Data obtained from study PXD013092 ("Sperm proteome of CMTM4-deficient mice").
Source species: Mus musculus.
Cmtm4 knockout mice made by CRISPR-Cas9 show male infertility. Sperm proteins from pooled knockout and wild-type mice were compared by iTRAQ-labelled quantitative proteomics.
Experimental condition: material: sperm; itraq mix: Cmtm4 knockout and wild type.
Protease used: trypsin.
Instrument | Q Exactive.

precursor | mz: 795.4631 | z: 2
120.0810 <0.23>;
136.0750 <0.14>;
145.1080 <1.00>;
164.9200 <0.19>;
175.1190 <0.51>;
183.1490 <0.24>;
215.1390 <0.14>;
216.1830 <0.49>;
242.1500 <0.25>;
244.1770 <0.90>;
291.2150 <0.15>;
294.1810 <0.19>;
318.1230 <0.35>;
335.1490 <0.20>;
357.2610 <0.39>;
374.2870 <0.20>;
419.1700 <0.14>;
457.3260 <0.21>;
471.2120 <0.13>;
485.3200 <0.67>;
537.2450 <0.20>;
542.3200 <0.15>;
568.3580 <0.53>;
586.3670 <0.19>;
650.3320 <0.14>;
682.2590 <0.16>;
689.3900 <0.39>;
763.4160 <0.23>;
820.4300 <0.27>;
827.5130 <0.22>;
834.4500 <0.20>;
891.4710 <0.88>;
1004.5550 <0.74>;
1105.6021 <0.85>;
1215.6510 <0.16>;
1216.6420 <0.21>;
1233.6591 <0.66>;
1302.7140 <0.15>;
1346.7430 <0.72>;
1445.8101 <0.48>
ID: (itraq4)-VLQTLGALLTTC(cam)R 0.99
Modified residues: an iTRAQ 4-plex tag on the N-terminus and carbamidomethylation on C12; Molecular formula: C66[13C]3H124N19[15N]O20S; Error: +1.5 ppm; Bonds covered: 11 of 12; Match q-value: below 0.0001; Precursor neutral mass: 1588.912 Da; Order not shown by the fragments: none
Assigned peaks: 145.11 is intact tag, 244.18 is b1, 891.47 is y8, 1105.60 is y10, 1004.56 is y9, 1346.74 is y12, 485.32 is b3, 1233.66 is y11, 568.36 is b4-H2O, 175.12 is y1, 216.18 is a1, 357.26 is b2, 318.12 is y2-NH3, 242.15 is LQ internal, 763.42 is y6, 827.51 is b7, 1216.64 is y11-NH3, 457.33 is a3, 834.45 is y7, 537.25 is y4, 335.15 is y2, 586.37 is b4, 1215.65 is y11-H2O, 419.17 is y3-NH3, 650.33 is y5, 215.14 is TL internal